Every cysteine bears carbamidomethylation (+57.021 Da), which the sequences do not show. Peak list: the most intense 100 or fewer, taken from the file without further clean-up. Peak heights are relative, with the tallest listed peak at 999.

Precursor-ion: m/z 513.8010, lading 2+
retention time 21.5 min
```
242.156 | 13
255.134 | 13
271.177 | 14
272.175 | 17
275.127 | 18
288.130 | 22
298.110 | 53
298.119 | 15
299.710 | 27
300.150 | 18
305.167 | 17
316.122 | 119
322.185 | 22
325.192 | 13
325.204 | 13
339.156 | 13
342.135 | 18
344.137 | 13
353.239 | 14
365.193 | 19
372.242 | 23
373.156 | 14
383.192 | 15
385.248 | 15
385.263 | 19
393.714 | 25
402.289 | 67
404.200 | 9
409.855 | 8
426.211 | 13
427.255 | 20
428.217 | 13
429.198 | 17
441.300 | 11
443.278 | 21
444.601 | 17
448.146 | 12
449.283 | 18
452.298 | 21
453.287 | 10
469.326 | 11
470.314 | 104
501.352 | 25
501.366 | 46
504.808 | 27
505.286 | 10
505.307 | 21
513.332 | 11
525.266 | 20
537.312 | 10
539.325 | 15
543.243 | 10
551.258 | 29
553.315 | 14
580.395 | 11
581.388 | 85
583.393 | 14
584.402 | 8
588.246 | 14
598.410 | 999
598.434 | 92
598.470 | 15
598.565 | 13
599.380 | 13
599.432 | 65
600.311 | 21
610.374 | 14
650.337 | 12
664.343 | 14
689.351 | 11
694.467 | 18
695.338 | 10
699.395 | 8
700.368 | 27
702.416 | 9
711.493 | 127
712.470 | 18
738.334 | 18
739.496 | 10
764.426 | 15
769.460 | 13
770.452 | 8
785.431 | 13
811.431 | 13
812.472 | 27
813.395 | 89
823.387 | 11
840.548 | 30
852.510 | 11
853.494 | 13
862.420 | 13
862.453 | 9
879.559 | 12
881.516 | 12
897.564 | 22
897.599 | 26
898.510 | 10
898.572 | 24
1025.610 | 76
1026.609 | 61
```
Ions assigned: 298.110 b3-H2O+ | 299.710 y5++ | 316.122 b3+ | 385.263 y3-NH3+ | 402.289 y3+ | 429.198 b4+ | 449.283 y8++ | 501.352 y4+ | 504.808 p-H2O++ | 505.286 p-NH3++ | 505.307 p-H2O++ isotope | 581.388 y5-NH3+ | 598.410 y5+ | 694.467 y6-NH3+ | 711.493 y6+ | 840.548 y7+ | 879.559 y8-H2O+ | 897.564 y8+ | 898.572 y8+ isotope | 1026.609 p+
First choice: EGEIPVRVK (99%)
Mods: none
Monoisotopic mass: 1025.5869 Da
Intensity explained: 53%
Precursor neutral mass: 1025.587 Da

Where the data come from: The sample was prepared from Arabidopsis thaliana. Seedling proteins extracted in sucrose/Tris buffer, anti-GFP magnetic bead immunoprecipitation, DTT reduction, iodoacetamide alkylation, trypsin digestion; Easy-nLC 1200 coupled to timsTOF Pro LC-MS/MS. The digesting enzyme was trypsin. The spectra come from timsTOF Pro, and fragmentation was by CID.